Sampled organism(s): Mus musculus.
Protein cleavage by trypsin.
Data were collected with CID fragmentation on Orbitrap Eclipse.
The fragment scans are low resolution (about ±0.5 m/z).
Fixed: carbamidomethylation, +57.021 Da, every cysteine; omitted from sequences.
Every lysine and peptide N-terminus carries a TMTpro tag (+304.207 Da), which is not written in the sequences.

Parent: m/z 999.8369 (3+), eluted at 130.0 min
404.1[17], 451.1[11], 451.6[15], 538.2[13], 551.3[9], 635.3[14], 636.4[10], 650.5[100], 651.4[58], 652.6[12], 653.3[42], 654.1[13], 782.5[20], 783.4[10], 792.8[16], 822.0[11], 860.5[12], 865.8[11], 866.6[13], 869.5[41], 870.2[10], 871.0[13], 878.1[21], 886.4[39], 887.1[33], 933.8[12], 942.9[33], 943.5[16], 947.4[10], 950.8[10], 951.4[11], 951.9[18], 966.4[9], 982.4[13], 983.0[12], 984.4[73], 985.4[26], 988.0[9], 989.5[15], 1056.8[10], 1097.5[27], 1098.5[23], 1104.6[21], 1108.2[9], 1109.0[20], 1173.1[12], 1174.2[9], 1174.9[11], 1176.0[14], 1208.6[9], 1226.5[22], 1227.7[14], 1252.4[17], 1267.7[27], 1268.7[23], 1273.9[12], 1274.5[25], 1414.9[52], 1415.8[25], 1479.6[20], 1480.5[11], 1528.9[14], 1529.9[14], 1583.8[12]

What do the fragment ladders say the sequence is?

The uncharged mass of the precursor at m/z 999.8369 (3+) is 2996.489 Da.

y series (read from the C-terminus; start 19.018, water plus a proton):
y1 451.1: +432.1 = K(+304.21)
y2 538.2: +87.1 = S
y3 653.3: +115.1 = D
y4 782.5: +129.2 = E
y5 869.5: +87.0 = S
y6 984.4: +114.9 = D
y7 1097.5: +113.1 = L/I
y8 1226.5: +129.0 = E
y? 1583.8: +357.3 = a gap, left open
The gap from the last y ion to the whole peptide (MH+) is 1413.7, which corresponds to a gap, left open

b series, reading in from the N-terminus, initial value a proton (1.007):
b1 404.1: +403.1 = V with the terminal +304.21
b2 551.3: +147.2 = F
b3 650.5: +99.2 = V
b5 860.5: +210.0 = maybe L/I + P; order not shown
b6 989.5: +129.0 = E
b7 1104.6: +115.1 = D
b8 1267.7: +163.1 = Y
b9 1414.9: +147.2 = F
b10 1528.9: +114.0 = N

Given the precursor mass, the b ion at 1528.9 and the y ion at 1226.5 break bonds that are 243.1 apart: maybe D + Q, or E + N, or G + W, or R + S; order not shown

From these steps alone: VFV{210.0}EDYFN{243.1}ELDSEDSK. L = Leu or Ile.

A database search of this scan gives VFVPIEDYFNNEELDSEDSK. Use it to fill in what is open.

210.0: PI, 210.137 by calculation
243.1: NE, 243.086 by calculation
Its calculated mass is 2996.479 Da, and the precursor gives 2996.489.

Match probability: 0.99
Explained peaks: {"b1+": 404.1, "y1+": 451.1, "y2+": 538.2, "b2+": 551.3, "y3-H2O+": 635.3, "b3+": 650.5, "y3+": 653.3, "y4+": 782.5, "y4+ isotope": 783.4, "y11++": 792.8, "b11++": 822.0, "b5+": 860.5, "y12++": 865.8, "y5+": 869.5, "b12++": 886.4, "y13++": 947.4, "b13++": 951.4, "y6-H2O+": 966.4, "y6+": 984.4, "y6+ isotope": 985.4, "b6+": 989.5, "y7+": 1097.5, "y7+ isotope": 1098.5, "b7+": 1104.6, "b16++": 1109.0, "b17++": 1173.1, "y17++": 1174.9, "y8-H2O+": 1208.6, "y8+": 1226.5, "y8+ isotope": 1227.7, "b8+": 1267.7, "b8+ isotope": 1268.7, "b19++": 1274.5, "b9+": 1414.9, "b9+ isotope": 1415.8, "b10+": 1528.9, "b10+ isotope": 1529.9, "y11+": 1583.8}